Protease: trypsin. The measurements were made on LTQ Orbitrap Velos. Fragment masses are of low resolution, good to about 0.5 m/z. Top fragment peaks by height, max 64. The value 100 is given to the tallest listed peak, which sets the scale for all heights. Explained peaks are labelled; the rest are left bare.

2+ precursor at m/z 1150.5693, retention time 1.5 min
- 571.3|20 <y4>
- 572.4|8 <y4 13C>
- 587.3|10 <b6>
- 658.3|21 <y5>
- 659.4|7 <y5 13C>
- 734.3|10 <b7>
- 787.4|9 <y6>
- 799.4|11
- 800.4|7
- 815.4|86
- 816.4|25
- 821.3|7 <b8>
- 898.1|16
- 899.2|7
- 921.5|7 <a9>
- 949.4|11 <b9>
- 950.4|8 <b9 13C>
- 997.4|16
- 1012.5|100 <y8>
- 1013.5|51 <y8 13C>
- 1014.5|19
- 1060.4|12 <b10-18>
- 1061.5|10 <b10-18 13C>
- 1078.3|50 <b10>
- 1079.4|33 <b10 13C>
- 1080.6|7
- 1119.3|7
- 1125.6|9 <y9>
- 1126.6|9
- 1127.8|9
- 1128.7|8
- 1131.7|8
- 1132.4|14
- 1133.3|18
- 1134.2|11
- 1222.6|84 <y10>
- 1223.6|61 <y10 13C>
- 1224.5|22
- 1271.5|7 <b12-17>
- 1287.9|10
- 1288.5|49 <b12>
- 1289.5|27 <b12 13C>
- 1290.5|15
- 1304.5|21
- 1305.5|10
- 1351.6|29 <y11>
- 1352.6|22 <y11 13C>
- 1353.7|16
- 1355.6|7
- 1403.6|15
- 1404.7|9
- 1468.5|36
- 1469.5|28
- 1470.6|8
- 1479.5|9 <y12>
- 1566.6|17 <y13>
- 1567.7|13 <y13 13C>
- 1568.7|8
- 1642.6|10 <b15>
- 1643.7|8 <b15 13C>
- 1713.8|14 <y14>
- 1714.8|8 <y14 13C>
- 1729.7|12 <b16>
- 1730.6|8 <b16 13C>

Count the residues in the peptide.
Number of residues: 20.

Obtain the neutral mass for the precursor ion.
2299.124 Da, i.e. (m/z − 1.00728) × 2.

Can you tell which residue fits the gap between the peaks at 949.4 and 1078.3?
It works out to 128.9, which fits glutamate (E) (residue mass 129.0).

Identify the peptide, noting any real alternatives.
GAMLDVFSQEPLPQESPLWR (99%)

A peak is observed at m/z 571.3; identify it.
m/z 571.3 is y4: the last 4 residues (PLWR), charge 1+.

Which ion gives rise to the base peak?
m/z 1012.5 represents y8, namely the last 8 residues (PQESPLWR), charge 1+.

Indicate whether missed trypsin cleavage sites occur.
No missed cleavages.